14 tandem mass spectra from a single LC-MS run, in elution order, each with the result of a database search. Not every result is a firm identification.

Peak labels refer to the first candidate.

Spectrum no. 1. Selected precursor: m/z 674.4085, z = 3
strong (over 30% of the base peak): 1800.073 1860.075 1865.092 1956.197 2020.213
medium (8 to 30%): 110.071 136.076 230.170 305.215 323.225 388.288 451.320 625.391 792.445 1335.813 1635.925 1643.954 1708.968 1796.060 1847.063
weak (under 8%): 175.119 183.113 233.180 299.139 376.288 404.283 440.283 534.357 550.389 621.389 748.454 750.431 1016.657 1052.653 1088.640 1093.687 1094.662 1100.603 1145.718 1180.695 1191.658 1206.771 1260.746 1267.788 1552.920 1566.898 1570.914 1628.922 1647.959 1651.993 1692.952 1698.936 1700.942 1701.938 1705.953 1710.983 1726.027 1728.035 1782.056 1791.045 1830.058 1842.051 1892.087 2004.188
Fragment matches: y1+ +K(tmtpro) = 451.320; b1+ +(tmtpro)-V = 404.283; b4+ +K(tmtpro)QE = 1093.687; b5+ +L = 1206.771; b6+ +E = 1335.813; y2-CH4SO+ = 534.357; y3-CH4SO+ = 621.389; y4-CH4SO+ = 750.431; y8-CH4SO+ = 1552.920; a1+ = 376.288; cleaved tag = 305.215
Top candidate: (tmtpro)-VK(tmtpro)QELESM(ox)K(tmtpro) isolated at M+1 (prob. 45%) or another sequence or form (prob. 55%)
Precursor neutral mass: 2020.204 Da (M+1 peak)

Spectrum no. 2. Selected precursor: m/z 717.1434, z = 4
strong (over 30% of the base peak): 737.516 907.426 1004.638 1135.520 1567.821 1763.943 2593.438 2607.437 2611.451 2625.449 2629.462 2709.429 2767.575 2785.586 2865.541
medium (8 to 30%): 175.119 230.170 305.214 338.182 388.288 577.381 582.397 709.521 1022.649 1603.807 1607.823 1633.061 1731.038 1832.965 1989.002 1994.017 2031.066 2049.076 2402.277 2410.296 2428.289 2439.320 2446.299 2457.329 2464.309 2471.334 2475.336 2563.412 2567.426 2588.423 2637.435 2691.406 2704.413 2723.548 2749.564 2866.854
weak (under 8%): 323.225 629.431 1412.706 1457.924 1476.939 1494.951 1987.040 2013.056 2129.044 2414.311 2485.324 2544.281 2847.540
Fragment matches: y1+ +R = 175.119; y2+ +Y = 338.182; y7+ = 907.426; y9+ +PM = 1135.520; y10+ +K(tmtpro) = 1567.821; y12+ +PV = 1763.943; y15+ +PTS(ph) = 2129.044; b1+ +(tmtpro)-K(tmtpro) = 737.516; b7+ = 1731.038; y13-H3PO4+ = 1832.965; y15-H3PO4+ = 2031.066; b4-H3PO4+ = 1004.638; b7-H3PO4+ = 1633.061; a1+ = 709.521; prec+ = 2865.541; int. PVK(tmtpro) = 629.431; cleaved tag = 305.214
Top candidate: (tmtpro)-K(tmtpro)PTS(ph)PVK(tmtpro)PMPQNTEYR (prob. 90%)
Chemical formula: C106[13C]21H209N26[15N]6O37PS
Calculated monoisotopic mass: 2864.5441 Da
Bond coverage: 7 of 15
Protein match: Adenomatous polyposis coli protein (Apc, P70478)
Species: Rattus norvegicus
Precursor neutral mass: 2864.544 Da
Order taken from the database: P2-S4, P5-V6, P8-M9, P10-E14

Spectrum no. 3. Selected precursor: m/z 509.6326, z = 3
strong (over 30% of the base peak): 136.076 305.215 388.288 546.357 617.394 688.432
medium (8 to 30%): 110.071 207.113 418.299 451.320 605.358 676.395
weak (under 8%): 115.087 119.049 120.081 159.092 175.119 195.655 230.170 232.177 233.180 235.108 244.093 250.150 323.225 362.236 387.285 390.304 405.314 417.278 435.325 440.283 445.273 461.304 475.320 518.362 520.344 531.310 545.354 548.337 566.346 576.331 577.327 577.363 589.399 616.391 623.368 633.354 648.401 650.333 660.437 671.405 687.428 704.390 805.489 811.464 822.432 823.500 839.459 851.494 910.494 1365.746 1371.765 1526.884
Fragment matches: -
Top candidate: none found
Precursor neutral mass: 1525.876 Da

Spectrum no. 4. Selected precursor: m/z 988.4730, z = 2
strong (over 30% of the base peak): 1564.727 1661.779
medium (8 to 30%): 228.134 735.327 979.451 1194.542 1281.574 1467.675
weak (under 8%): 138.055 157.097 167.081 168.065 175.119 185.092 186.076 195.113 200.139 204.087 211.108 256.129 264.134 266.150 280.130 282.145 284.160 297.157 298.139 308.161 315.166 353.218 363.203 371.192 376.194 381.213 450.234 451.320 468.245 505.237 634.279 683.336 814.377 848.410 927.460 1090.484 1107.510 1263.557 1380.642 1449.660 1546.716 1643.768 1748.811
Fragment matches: y1+ +R = 175.119; y3+ +SN = 376.194; y4+ +E = 505.237; y5+ +E = 634.279; y6+ +T = 735.327; y7+ +I = 848.410; y8+ +M = 979.451; y9+ +Q = 1107.510; y10+ +S = 1194.542; y11+ +S = 1281.574; y12+ +V = 1380.642; y13+ +S = 1467.675; y14+ +P = 1564.727; y15+ +P = 1661.779; y16+ +S = 1748.811; b2+ +NL = 228.134; b3+ +S = 315.166; y9-NH3+ = 1090.484; y11-H2O+ = 1263.557; y13-H2O+ = 1449.660; y14-H2O+ = 1546.716; y15-H2O+ = 1643.768; b2-NH3+ = 211.108; b3-H2O+ = 297.157; b3-NH3+ = 298.139; a2+ = 200.139; int. SP-CO = 157.097; int. SP-H2O = 167.081; int. SP = 185.092; int. PP = 195.113; int. SPP-H2O = 264.134; int. PSV-H2O = 266.150; int. SPP = 282.145; int. PSV = 284.160; int. PSVS = 371.192; int. PPSV = 381.213; int. PPSVS = 468.245
Top candidate: NLSPPSVSSQMITEESNR (prob. 99%)
Chemical formula: C80H134N24O32S
Calculated monoisotopic mass: 1974.9317 Da
Bond coverage: 15 of 17
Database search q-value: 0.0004
Precursor neutral mass: 1974.931 Da
Order taken from the database: N1-L2, S16-N17

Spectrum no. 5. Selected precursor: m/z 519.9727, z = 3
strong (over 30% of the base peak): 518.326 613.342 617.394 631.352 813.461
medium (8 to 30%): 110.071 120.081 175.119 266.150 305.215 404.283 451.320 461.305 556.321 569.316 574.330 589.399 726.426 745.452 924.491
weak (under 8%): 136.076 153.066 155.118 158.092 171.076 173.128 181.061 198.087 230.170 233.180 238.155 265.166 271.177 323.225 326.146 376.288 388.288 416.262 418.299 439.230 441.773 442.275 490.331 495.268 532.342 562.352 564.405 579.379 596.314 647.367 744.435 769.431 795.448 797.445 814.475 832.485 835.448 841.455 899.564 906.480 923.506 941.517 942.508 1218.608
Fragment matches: y1+ +R = 175.119; y4+ +GAL = 416.262; y6+ +GT(-h2o) = 556.321; y7+ +G = 613.342; y8+ +L = 726.426; y9+ +S = 813.461; y10+ +Q = 941.517; b1+ +(tmtpro)-V = 404.283; b2+ +G = 461.305; b3+ +G = 518.326; b4+ +V = 617.394; b5+ +Q = 745.452; b6+ +S = 832.485; y1-NH3+ = 158.092; y2-NH3+ = 271.177; y7-NH3+ = 596.314; y9-H2O+ = 795.448; y10-H2O+ = 923.506; y10-NH3+ = 924.491; b6-H2O+ = 814.475; a1+ = 376.288; a3+ = 490.331; a4+ = 589.399; int. GGT(-h2o) = 198.087; cleaved tag = 305.215
Top candidate: (tmtpro)-VGGVQSLGGT(-h2o)GALR (prob. 75%) or another sequence or form (prob. 25%)
Precursor neutral mass: 1556.896 Da

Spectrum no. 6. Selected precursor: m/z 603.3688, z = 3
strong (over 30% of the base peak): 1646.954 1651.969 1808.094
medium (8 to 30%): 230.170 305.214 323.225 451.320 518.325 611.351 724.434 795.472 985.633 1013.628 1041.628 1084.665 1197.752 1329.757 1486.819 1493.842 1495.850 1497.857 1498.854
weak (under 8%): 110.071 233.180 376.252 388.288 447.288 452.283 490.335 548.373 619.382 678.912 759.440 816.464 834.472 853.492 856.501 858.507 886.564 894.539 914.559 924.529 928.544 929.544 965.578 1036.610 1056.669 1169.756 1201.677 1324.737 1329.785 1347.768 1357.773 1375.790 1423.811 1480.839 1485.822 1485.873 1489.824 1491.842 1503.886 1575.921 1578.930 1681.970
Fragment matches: y1+ +K(tmtpro) = 451.320; y2+ +C(cam) = 611.351; y4+ +LA = 795.472; y6++ +K(tmtpro)E = 678.912; b1+ +(tmtpro)-F = 452.283; b3+ +K(tmtpro)E = 1013.628; b5+ +LA = 1197.752; b6+ +C(cam) = 1357.773; a3+ = 985.633; a5+ = 1169.756; a6+ = 1329.785; prec+ = 1808.094; cleaved tag = 305.214
Top candidate: (tmtpro)-FK(tmtpro)ELAC(cam)K(tmtpro) (prob. 35%) or (tmtpro)-FK(tmtpro)EALC(cam)K(tmtpro) (prob. 35%) or another sequence or form (prob. 30%)
Precursor neutral mass: 1807.085 Da

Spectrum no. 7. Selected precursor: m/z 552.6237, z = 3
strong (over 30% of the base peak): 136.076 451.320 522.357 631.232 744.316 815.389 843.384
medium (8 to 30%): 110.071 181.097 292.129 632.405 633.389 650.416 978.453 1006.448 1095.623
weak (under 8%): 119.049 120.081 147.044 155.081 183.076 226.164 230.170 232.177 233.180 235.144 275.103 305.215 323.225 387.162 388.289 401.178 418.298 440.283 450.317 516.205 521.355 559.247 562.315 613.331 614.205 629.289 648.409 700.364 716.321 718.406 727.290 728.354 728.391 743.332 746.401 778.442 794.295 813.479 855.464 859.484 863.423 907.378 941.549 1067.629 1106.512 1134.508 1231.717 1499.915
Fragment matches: y1+ +K(tmtpro) = 451.320; y1++ = 226.164; y2+ +A = 522.357; y3+ +Q = 650.416; y4+ +Y = 813.479; b3+ +DDR = 387.162; b4+ +E = 516.205; b5+ +D = 631.232; b6+ +L = 744.316; b7+ +V = 843.384; b8+ +Y = 1006.448; b9+ +Q = 1134.508; y3-H2O+ = 632.405; y3-NH3+ = 633.389; y7-NH3++ = 562.315; b5-NH3+ = 614.205; b6-NH3+ = 727.290; b9-NH3++ = 559.247; a6+ = 716.321; a7+ = 815.389; a8+ = 978.453; a9+ = 1106.512; int. YQ = 292.129; int. DRE = 401.178; imm Y = 136.076; cleaved tag = 305.215
Top candidate: DDREDLVYQAK(tmtpro) (prob. 99%)
Chemical formula: C65[13C]7H115N17[15N]2O25
Calculated monoisotopic mass: 1654.8487 Da
Bond coverage: 8 of 10
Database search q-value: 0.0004
Protein match: 14-3-3 protein epsilon (Ywhae, P62260)
Species: Rattus norvegicus
Precursor neutral mass: 1654.849 Da
Order taken from the database: D1-R3

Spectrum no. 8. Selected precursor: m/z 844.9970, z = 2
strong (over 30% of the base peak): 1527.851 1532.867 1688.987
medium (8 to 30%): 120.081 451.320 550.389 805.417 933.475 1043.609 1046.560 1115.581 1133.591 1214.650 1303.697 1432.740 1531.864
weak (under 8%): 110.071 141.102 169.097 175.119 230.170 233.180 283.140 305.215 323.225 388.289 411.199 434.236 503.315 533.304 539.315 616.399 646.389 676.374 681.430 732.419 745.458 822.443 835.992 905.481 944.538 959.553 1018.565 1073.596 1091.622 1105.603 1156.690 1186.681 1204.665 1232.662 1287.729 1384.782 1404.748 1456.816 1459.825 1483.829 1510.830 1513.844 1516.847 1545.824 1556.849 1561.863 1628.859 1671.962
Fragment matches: y1+ +R = 175.119; y4+ +SAT = 434.236; y5+ +V = 533.304; y6+ +I = 646.389; y7+ +V = 745.458; y9+ +DV = 959.553; y10+ +N = 1073.596; y11+ +L = 1186.681; y12+ +T = 1287.729; b2+ +(tmtpro)-PT = 503.315; b3+ +L = 616.399; b6+ +NDV = 944.538; b7+ +V = 1043.609; b8+ +I = 1156.690; prec-H2O++ = 835.992; prec+ = 1688.987; cleaved tag = 305.215
Top candidate: (tmtpro)-PTLNDVVIVSATR (prob. 90%)
Chemical formula: C68[13C]7H130N18[15N]2O23
Calculated monoisotopic mass: 1687.9793 Da
Bond coverage: 9 of 12
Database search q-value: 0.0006
Protein match: Acetyl-CoA acetyltransferase, mitochondrial (Acat1, P17764)
Species: Rattus norvegicus
Precursor neutral mass: 1687.979 Da
Order taken from the database: D5-V6, S10-T12

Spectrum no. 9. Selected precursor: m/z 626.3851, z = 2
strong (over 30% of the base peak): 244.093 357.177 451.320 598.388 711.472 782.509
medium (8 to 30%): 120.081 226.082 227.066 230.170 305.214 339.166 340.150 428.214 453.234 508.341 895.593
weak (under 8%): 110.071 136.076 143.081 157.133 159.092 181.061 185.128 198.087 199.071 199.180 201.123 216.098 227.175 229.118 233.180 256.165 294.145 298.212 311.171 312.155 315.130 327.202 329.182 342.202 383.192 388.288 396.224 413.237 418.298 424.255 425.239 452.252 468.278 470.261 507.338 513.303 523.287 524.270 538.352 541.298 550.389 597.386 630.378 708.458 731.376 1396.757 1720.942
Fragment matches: y1+ +K(tmtpro) = 451.320; y2+ +F = 598.388; y3+ +I = 711.472; y4+ +A = 782.509; y5+ +L = 895.593; b2+ +QD = 244.093; b3+ +I = 357.177; b4+ +L = 470.261; b5+ +A = 541.298; b2-H2O+ = 226.082; b2-NH3+ = 227.066; b3-H2O+ = 339.166; b3-NH3+ = 340.150; b4-H2O+ = 452.252; b4-NH3+ = 453.234; b5-H2O+ = 523.287; b5-NH3+ = 524.270; a2+ = 216.098; a3+ = 329.182; a5+ = 513.303; int. LA-CO = 157.133; int. LA = 185.128; int. IL-CO = 199.180; int. DI-CO = 201.123; int. IL = 227.175; int. DI = 229.118; int. ILA = 298.212; int. DIL = 342.202; int. DILA = 413.237; imm F = 120.081; cleaved tag = 305.214
Top candidate: QDILAIFK(tmtpro) (prob. 99%)
Chemical formula: C53[13C]7H99N11[15N]2O15
Calculated monoisotopic mass: 1250.7559 Da
Bond coverage: 6 of 7
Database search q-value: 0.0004
Precursor neutral mass: 1250.756 Da
Order taken from the database: Q1-D2

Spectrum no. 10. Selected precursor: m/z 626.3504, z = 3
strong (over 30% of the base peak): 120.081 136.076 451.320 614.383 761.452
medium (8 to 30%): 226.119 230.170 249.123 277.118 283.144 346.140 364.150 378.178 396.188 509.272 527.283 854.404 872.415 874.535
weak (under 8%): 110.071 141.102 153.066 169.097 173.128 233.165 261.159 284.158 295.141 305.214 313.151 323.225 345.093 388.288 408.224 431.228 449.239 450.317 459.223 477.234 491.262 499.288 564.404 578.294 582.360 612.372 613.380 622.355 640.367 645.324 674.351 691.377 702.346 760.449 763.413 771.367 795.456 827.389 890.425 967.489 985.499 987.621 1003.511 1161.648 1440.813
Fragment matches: y1+ +K(tmtpro) = 451.320; y2+ +Y = 614.383; y3+ +F = 761.452; y4+ +I = 874.535; y5+ +L = 987.621; b2+ +FE = 277.118; b3+ +S = 364.150; b4+ +L = 477.234; b6+ +PA = 645.324; b7+ +G = 702.346; b9+ +ST = 890.425; b10+ +L = 1003.511; b3-H2O+ = 346.140; b4-H2O+ = 459.223; b8-H2O+ = 771.367; b9-H2O+ = 872.415; b10-H2O+ = 985.499; a2+ = 249.123; a4+ = 449.239; a7+ = 674.351; int. PA-CO = 141.102; int. PA = 169.097; int. PAG = 226.119; int. IF-CO = 233.165; int. IF = 261.159; int. PAGS = 313.151; int. PAGSTL = 527.283; imm F = 120.081; imm Y = 136.076; cleaved tag = 305.214
Top candidate: FESLPAGSTLIFYK(tmtpro) (prob. 99%)
Chemical formula: C84[13C]7H138N16[15N]2O24
Calculated monoisotopic mass: 1876.0307 Da
Bond coverage: 10 of 13
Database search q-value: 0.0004
Precursor neutral mass: 1876.029 Da
Order taken from the database: F1-E2, P5-A6, S8-T9

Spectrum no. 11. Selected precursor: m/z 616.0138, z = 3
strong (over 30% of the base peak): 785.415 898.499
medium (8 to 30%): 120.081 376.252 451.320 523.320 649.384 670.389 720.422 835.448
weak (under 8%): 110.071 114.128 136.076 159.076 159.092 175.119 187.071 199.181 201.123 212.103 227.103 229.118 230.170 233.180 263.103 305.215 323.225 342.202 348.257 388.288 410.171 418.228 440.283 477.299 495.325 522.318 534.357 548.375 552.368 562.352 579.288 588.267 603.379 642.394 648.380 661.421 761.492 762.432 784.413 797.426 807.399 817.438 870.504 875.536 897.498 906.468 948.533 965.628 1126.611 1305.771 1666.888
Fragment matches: y1+ +K(tmtpro) = 451.320; y2+ +T = 552.368; y3+ +D(-h2o) = 649.384; y4+ +A = 720.422; y5+ +D = 835.448; y5++ = 418.228; y6+ +I = 948.533; b1+ +(tmtpro)-A = 376.252; b2+ +F = 523.320; b3+ +F = 670.389; b4+ +D = 785.415; b5+ +L = 898.499; b7+ +ID = 1126.611; y2-H2O+ = 534.357; y5-H2O+ = 817.438; a1+ = 348.257; a2+ = 495.325; a3+ = 642.394; a5+ = 870.504; int. DA-CO = 159.076; int. DA = 187.071; int. DL-CO = 201.123; int. DL = 229.118; int. FD = 263.103; int. DLI = 342.202; int. FFD = 410.171; imm F = 120.081; cleaved tag = 305.215
Top candidate: (tmtpro)-AFFDLIDAD(-h2o)TK(tmtpro) (prob. 80%) or (tmtpro)-AFFDLIDADT(-h2o)K(tmtpro) (prob. 10%)
Protein match: GPI inositol-deacylase (Pgap1, Q765A7)
Species: Rattus norvegicus
Precursor neutral mass: 1845.020 Da

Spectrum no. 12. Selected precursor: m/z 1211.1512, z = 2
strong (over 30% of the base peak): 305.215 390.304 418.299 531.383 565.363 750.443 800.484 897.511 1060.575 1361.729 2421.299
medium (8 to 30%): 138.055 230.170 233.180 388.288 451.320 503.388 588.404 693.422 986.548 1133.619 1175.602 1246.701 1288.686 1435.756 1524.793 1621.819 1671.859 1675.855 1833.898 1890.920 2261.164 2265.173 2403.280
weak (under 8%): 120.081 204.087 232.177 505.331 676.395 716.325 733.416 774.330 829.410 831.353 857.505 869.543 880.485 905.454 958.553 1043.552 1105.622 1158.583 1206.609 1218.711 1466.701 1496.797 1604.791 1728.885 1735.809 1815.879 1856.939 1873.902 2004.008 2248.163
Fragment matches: y1+ +K(tmtpro) = 451.320; y2+ +N = 565.363; y3+ +Q = 693.422; y4+ +G = 750.443; y5+ +F = 897.511; y6+ +Y = 1060.575; y7+ +D = 1175.602; y8+ +L = 1288.686; y9+ +F = 1435.756; y11+ +GE = 1621.819; y13+ +PD = 1833.898; y14+ +G = 1890.920; y15+ +I = 2004.008; b1+ +(tmtpro)-L = 418.299; b2+ +I = 531.383; b3+ +G = 588.404; b5+ +PD = 800.484; b6+ +G = 857.505; b7+ +E = 986.548; b8+ +F = 1133.619; b9+ +L = 1246.701; b10+ +D = 1361.729; b11+ +Y = 1524.793; b12+ +F = 1671.859; b13+ +G = 1728.885; b14+ +Q = 1856.939; y3-NH3+ = 676.395; y4-NH3+ = 733.416; y5-NH3+ = 880.485; y6-NH3+ = 1043.552; y7-NH3+ = 1158.583; y11-NH3+ = 1604.791; y13-H2O+ = 1815.879; y14-NH3+ = 1873.902; a1+ = 390.304; a2+ = 503.388; a7+ = 958.553; a8+ = 1105.622; a9+ = 1218.711; a11+ = 1496.797; prec+ = 2421.299; imm F = 120.081; cleaved tag = 305.215
Top candidate: (tmtpro)-LIGPDGEFLDYFGQNK(tmtpro) (prob. 99%)
Chemical formula: C100[13C]14H171N21[15N]4O32
Calculated monoisotopic mass: 2420.2873 Da
Bond coverage: 14 of 15
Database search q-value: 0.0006
Protein match: Similar to SCO cytochrome oxidase deficient homolog 1 (Yeast) (Predicted) (Sco1, A6HFH6)
Species: Rattus norvegicus
Precursor neutral mass: 2420.288 Da
Order taken from the database: P4-D5

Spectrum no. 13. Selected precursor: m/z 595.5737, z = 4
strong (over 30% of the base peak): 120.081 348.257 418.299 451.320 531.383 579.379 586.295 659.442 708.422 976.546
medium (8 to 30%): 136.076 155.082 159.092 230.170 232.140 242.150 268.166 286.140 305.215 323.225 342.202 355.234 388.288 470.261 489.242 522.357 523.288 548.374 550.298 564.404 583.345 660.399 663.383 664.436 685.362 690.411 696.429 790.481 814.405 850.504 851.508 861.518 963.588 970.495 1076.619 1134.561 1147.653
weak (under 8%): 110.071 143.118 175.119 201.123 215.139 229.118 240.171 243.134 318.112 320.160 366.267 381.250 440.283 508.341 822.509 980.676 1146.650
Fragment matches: y1+ +R = 175.119; y2+ +G = 232.140; y5+ +GAE = 489.242; y6+ +P = 586.295; y7+ +V = 685.362; y8+ +E = 814.405; y10+ +GV = 970.495; b1+ +(tmtpro)-L = 418.299; b2+ +L = 531.383; b3+ +Q = 659.442; b4+ +M = 790.481; b5+ +A = 861.518; b6+ +D = 976.546; b8+ +VA = 1146.650; int. ADV = 286.140; int. MAD = 318.112; int. VYG = 320.160; imm Y = 136.076; cleaved tag = 305.215; b8+ isotope = 1147.653
Top candidate: (tmtpro)-LLQMADVAVYGVEVPGAEGR isolated at M+1 (prob. 99%)
Chemical formula: C99[13C]7H173N25[15N]2O32S
Calculated monoisotopic mass: 2377.2636 Da
Bond coverage: 14 of 19
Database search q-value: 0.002
Protein match: Arachidonate--CoA ligase (Slc27a4, A6JTS4)
Species: Rattus norvegicus
Precursor neutral mass: 2378.266 Da (M+1 peak)
Order taken from the database: V7-A8, V9-Y10, G11-V12, G16-E18

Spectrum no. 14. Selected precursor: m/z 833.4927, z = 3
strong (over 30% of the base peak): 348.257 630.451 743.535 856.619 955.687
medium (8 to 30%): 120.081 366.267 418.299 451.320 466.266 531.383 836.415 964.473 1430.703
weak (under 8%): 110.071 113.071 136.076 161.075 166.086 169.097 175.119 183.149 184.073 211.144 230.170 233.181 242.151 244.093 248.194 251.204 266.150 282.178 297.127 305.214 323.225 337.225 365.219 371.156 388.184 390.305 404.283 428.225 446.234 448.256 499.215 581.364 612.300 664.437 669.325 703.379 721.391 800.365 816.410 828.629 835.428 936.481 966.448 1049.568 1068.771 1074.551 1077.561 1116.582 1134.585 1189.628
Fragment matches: y1+ +F = 166.086; y2+ +M = 297.127; y14+ = 1430.703; b1+ +(tmtpro)-L = 418.299; b2+ +L = 531.383; b3+ +V = 630.451; b4+ +I = 743.535; b5+ +L = 856.619; b6+ +V = 955.687; b7+ +I = 1068.771; a1+ = 390.305; a5+ = 828.629; int. PA = 169.097; int. IP-CO = 183.149; int. IP = 211.144; int. QL = 242.151; int. DQ = 244.093; int. PPA = 266.150; int. PPAV = 365.219; int. PGTD = 371.156; int. PPAVT = 466.266; int. PGTDQ = 499.215; int. PGTDQL = 612.300; imm F = 120.081; cleaved tag = 305.214
Top candidate: (tmtpro)-LLVILVIPPAVTPGTDQLGMF (prob. 90%)
Chemical formula: C112[13C]7H197N23[15N]2O30S
Calculated monoisotopic mass: 2497.4554 Da
Bond coverage: 9 of 20
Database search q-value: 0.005
Protein match: Chitinase domain-containing protein 1 (Chid1, A0JPQ9)
Species: Rattus norvegicus
Precursor neutral mass: 2497.456 Da
Order taken from the database: P8-G19

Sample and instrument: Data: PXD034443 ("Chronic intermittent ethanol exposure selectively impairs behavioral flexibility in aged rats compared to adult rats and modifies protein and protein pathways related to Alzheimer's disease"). The biological material was derived from Rattus norvegicus. Sample conditions: material: hippocampus; time: young adult (8 weeks old at start); tmt mix: ethanol gavage and water gavage rats; fraction: 7. Digestion protease: trypsin. MS used: Q Exactive HF.